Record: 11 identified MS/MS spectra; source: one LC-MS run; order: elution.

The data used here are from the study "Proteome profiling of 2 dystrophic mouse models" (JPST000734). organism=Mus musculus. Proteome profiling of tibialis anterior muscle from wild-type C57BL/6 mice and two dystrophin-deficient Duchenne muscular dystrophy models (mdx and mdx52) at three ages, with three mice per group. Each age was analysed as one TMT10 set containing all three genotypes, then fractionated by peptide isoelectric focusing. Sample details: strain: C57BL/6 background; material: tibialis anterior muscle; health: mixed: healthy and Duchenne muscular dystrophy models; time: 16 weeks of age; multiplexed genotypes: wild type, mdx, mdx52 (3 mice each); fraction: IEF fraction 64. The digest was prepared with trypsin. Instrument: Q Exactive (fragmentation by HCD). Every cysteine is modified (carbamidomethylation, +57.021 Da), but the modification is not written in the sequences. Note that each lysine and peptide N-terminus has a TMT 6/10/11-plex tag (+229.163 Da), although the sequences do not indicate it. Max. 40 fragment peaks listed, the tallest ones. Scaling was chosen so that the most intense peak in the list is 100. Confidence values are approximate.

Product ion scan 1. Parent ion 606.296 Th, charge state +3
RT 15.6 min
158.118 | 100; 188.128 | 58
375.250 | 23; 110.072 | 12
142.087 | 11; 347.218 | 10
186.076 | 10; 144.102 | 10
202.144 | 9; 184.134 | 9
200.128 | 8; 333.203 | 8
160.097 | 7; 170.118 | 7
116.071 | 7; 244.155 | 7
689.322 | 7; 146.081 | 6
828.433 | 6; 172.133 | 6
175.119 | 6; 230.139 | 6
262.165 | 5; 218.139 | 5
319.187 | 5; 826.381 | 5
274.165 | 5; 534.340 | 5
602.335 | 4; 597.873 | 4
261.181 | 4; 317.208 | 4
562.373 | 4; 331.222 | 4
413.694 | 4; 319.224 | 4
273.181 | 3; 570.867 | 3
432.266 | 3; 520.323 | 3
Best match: TTM[+15.9949]SPEVHQEQER (prob. 90%)
Intensity explained: 12%; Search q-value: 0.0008
Fragment matches: imm(H) at 110.072, y5 at 689.322, b6-CH4SO at 828.433, y1 at 175.119, y6 at 826.381, b4-CH4SO at 602.335, b1 at 331.222, y6++ at 413.694, b2 at 432.266

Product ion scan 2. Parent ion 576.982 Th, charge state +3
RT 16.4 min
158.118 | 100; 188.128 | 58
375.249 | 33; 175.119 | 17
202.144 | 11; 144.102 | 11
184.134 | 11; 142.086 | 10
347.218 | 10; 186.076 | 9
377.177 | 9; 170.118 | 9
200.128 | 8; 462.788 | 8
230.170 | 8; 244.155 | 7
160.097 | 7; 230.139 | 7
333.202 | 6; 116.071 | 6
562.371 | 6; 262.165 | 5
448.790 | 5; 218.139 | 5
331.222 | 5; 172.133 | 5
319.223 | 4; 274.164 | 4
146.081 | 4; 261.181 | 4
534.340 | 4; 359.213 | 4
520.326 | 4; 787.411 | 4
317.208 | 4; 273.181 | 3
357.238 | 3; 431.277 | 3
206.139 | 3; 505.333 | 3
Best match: EAKHIAEDSDR (prob. 90%)
Intensity explained: 12%; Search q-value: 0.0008
Fragment matches: y1 at 175.119, y3 at 377.177, b4++ at 462.788, whole tag at 230.170, a1 at 331.222, b1 at 359.213

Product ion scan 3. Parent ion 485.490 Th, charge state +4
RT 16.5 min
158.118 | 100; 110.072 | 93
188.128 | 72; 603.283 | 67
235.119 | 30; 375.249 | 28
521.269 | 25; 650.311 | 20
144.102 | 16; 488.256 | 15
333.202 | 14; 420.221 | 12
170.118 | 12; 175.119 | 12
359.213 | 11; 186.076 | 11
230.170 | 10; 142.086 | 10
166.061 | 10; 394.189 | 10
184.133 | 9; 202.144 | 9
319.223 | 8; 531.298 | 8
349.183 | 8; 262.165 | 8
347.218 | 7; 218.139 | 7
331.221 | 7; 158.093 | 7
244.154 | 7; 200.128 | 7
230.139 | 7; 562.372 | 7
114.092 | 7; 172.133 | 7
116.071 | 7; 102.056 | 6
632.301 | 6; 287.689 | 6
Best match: EEDPHTTLHETASSR (prob. 99%)
Intensity explained: 47%; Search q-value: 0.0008
Fragment matches: imm(H) at 110.072, b3 at 603.283, int. PH at 235.119, y5 at 521.269, y6 at 650.311, b2 at 488.256, y4 at 420.221, y1 at 175.119, b1 at 359.213, whole tag at 230.170, y7++ at 394.189, y3 at 349.183, a1 at 331.221, y1-NH3 at 158.093, imm(E) at 102.056, y6-H2O at 632.301

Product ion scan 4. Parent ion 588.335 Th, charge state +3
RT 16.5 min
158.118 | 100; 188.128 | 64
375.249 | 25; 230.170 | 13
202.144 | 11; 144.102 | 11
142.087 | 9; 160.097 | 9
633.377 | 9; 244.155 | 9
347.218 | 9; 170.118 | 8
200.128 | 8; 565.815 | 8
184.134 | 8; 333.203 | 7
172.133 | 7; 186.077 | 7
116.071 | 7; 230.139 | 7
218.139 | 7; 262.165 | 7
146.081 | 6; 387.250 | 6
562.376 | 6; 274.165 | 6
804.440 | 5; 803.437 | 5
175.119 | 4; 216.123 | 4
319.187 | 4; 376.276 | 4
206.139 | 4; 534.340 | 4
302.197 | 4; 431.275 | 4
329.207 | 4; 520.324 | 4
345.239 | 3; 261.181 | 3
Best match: GKEANGDAGEK (prob. 90%)
Intensity explained: 11%; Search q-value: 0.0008
Fragment matches: whole tag at 230.170, y4 at 633.377, y2-H2O++ at 244.155, b7++ at 565.815, b3++ at 387.250, y1 at 376.276

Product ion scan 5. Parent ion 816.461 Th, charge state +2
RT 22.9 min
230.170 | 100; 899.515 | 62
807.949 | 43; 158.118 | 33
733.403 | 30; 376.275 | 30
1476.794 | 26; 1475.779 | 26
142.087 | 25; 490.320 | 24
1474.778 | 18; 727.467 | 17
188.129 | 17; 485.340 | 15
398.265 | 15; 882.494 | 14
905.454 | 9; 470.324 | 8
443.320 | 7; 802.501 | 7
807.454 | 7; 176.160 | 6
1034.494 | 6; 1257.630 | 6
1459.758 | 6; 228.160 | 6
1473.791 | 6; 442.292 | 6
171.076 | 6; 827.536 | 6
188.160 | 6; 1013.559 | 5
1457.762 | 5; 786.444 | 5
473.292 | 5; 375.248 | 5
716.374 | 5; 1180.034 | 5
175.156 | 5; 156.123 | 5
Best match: VRIEGDNENK (prob. 99%)
Intensity explained: 58%; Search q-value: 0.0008
Fragment matches: whole tag at 230.170, b6 at 899.515, parent-NH3++ at 807.949, y4 at 733.403, y1 at 376.275, y2 at 490.320, b4 at 727.467, b2 at 485.340, b6-NH3 at 882.494, y6 at 905.454, parent-H2O++ at 807.454, y7 at 1034.494, b7 at 1013.559, y2-NH3 at 473.292, y4-NH3 at 716.374

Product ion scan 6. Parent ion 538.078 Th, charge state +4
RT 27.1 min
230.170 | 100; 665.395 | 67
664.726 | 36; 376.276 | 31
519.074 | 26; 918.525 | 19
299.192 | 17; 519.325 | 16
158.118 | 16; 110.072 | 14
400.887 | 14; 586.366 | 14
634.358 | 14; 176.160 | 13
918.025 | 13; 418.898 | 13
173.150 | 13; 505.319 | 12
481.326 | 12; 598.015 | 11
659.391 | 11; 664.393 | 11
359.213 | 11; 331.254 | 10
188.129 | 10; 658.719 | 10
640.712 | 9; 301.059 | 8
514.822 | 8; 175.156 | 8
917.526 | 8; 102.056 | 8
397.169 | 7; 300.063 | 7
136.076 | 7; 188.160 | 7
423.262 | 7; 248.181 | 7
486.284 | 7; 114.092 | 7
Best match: EKEAEKLEEK (prob. 90%)
Intensity explained: 29%; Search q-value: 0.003
Fragment matches: whole tag at 230.170, y1 at 376.276, y3 at 634.358, y2 at 505.319, b1 at 359.213, imm(E) at 102.056, b3++ at 423.262

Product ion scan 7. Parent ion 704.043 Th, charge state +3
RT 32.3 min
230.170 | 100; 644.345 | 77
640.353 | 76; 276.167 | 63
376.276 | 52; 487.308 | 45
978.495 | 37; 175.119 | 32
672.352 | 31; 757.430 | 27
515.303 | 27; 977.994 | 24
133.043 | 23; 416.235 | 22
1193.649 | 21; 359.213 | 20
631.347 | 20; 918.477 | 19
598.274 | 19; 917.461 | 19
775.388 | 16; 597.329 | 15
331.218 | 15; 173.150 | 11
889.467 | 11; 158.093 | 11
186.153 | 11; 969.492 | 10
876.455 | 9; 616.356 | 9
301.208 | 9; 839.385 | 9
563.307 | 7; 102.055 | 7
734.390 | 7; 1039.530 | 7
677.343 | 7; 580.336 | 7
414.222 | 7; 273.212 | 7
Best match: EGVELCPGNKYETR (prob. 99%)
Intensity explained: 59%; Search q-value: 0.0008
Fragment matches: whole tag at 230.170, b4 at 644.345, y2 at 276.167, a3 at 487.308, y1 at 175.119, b5 at 757.430, b3 at 515.303, imm(C(cam)) at 133.043, b2 at 416.235, y8 at 1193.649, b1 at 359.213, b6 at 917.461, y8++ at 597.329, a1 at 331.218, a6 at 889.467, y1-NH3 at 158.093, y13++ at 876.455, a4 at 616.356, imm(E) at 102.055, y9++ at 677.343

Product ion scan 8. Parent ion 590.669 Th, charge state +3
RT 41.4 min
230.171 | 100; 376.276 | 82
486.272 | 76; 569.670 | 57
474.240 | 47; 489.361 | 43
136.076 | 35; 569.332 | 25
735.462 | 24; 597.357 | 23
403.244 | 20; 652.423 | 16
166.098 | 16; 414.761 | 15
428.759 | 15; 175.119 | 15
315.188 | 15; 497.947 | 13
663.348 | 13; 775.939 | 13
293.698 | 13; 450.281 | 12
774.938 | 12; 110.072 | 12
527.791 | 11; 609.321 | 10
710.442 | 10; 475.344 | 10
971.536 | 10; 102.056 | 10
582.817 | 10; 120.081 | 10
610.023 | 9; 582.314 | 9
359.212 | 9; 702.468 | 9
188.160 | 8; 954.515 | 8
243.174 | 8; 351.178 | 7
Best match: VRELEDM[+15.9949]YLK (prob. 99%)
Intensity explained: 56%; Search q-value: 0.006
Fragment matches: whole tag at 230.171, y1 at 376.276, b6++ at 486.272, y2 at 489.361, imm(Y) at 136.076, parent-CH4SO+++ at 569.332, y4-CH4SO at 735.462, b3-NH3 at 597.357, y3 at 652.423, b5++ at 428.759, b4-NH3 at 710.442, b6 at 971.536, imm(E) at 102.056, b6-NH3 at 954.515, b2++ at 243.174

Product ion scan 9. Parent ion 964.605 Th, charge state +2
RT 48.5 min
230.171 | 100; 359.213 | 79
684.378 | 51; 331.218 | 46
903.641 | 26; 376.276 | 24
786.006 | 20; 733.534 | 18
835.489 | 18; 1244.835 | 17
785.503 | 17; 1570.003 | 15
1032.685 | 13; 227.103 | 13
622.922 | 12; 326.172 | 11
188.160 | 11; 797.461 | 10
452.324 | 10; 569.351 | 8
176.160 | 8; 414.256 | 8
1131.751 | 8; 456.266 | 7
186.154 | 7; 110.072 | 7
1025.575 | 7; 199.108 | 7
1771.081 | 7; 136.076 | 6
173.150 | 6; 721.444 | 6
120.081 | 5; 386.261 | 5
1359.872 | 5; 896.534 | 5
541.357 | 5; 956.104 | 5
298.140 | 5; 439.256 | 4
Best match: EPIDIVEGIKK (prob. 99%)
Intensity explained: 79%; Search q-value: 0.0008
Fragment matches: whole tag at 230.171, b1 at 359.213, b4 at 684.378, a1 at 331.218, y4 at 903.641, y1 at 376.276, y10++ iso1 at 786.006, y2 at 733.534, y7 at 1244.835, y10++ at 785.503, y10 at 1570.003, y5 at 1032.685, y7++ at 622.922, int. PID at 326.172, b5 at 797.461, b3 at 569.351, y6 at 1131.751, b2 at 456.266, b7 at 1025.575, y8 at 1359.872, b6 at 896.534, a3 at 541.357, int. PIDI at 439.256

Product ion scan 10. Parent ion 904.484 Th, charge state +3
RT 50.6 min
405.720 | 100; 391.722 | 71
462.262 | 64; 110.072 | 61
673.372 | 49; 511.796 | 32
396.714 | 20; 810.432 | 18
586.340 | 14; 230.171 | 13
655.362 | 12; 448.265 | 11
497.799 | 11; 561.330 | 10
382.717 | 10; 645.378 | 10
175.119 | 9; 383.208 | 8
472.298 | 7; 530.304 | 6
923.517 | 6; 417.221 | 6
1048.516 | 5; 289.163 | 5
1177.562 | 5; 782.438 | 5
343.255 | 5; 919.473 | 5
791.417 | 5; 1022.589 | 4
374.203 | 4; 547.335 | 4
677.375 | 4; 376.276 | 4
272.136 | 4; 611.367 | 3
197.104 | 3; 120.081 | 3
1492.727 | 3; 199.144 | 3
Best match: LENSHLVVVNSLEEQNFLQNR (prob. 99%)
Intensity explained: 79%; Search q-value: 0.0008
Fragment matches: b5++ at 405.720, b6++ at 462.262, imm(H) at 110.072, b4 at 673.372, b7++ at 511.796, b5-H2O++ at 396.714, b5 at 810.432, b3 at 586.340, whole tag at 230.171, b4-H2O at 655.362, b8++ at 561.330, a4 at 645.378, y1 at 175.119, b2 at 472.298, y4 at 530.304, b6 at 923.517, y3 at 417.221, y8 at 1048.516, y2 at 289.163, y9 at 1177.562, a5 at 782.438, b1 at 343.255, y7 at 919.473, y6 at 791.417, b7 at 1022.589, y5 at 677.375, y2-NH3 at 272.136, imm(F) at 120.081, int. VV at 199.144

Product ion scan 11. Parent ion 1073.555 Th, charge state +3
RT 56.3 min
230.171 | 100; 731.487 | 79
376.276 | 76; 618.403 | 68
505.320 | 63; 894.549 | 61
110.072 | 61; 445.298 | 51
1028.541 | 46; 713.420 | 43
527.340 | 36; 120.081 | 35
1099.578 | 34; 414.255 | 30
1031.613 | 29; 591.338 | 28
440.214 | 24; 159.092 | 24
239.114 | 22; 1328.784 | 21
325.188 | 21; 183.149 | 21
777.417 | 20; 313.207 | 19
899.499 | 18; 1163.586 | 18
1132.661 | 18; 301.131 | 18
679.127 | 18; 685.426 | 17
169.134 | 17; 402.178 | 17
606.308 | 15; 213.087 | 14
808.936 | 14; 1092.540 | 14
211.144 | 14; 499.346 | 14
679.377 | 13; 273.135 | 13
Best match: M[+15.9949]TLWWEAPLNDGCAPVTHYIIEK (prob. 99%)
Intensity explained: 83%; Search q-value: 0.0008
Fragment matches: whole tag at 230.171, y4 at 731.487, y1 at 376.276, y3 at 618.403, y2 at 505.320, y5 at 894.549, imm(H) at 110.072, y16++ at 1028.541, b4-CH4SO at 713.420, b3-CH4SO at 527.340, b7-CH4SO at 1099.578, b2-CH4SO at 414.255, y6 at 1031.613, b3 at 591.338, int. PLND at 440.214, imm(W) at 159.092, int. TH at 239.114, y9 at 1328.784, int. PLN at 325.188, int. PL-CO at 183.149, b4 at 777.417, b5-CH4SO at 899.499, b7 at 1163.586, y7 at 1132.661, int. HY at 301.131, int. THY at 402.178, y12++ at 808.936, b6 at 1092.540, int. PL at 211.144, int. HY-CO at 273.135